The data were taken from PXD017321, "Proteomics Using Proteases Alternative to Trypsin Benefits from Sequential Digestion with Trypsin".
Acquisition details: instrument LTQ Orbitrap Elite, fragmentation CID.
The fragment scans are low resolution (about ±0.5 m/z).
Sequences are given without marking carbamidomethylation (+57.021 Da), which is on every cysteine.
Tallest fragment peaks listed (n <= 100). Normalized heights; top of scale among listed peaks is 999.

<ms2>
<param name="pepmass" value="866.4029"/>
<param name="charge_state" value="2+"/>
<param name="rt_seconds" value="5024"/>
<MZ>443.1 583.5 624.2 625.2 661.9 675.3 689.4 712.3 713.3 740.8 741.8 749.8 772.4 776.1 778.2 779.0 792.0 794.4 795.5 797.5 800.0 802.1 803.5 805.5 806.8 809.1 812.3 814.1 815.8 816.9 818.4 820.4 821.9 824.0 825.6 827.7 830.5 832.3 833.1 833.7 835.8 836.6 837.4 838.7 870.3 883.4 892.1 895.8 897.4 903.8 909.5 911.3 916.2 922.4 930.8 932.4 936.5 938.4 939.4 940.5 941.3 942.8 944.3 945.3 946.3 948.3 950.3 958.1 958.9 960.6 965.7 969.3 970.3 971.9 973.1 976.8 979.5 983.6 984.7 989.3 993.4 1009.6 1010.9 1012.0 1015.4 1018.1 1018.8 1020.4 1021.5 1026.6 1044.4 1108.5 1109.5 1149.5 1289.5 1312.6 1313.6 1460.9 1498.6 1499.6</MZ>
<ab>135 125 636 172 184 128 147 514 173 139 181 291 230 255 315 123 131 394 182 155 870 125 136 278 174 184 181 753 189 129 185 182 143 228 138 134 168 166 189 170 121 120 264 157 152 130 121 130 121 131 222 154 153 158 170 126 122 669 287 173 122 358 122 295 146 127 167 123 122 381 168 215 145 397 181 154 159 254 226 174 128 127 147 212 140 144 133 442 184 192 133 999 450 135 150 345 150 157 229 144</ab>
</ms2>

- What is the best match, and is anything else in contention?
  * DRPLTEPEPNYWQS (very high)

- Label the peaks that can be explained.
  {"938.4": "b8", "712.3": "b6", "1020.4": "y8", "794.4": "y6", "1312.6": "b11", "939.4": "b8 13C", "1498.6": "b12", "809.1": "y13^2+", "1021.5": "y8 13C", "795.5": "y6 13C", "713.3": "b6 13C", "1313.6": "b11 13C", "1499.6": "b12 13C", "1149.5": "b10 or y9"}

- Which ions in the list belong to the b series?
  b6, b8, b11 and b12.

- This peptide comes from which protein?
  AP-3 complex subunit beta (apl6, O13939), residues 732 to 745.

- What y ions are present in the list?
  y6, y8 and y13.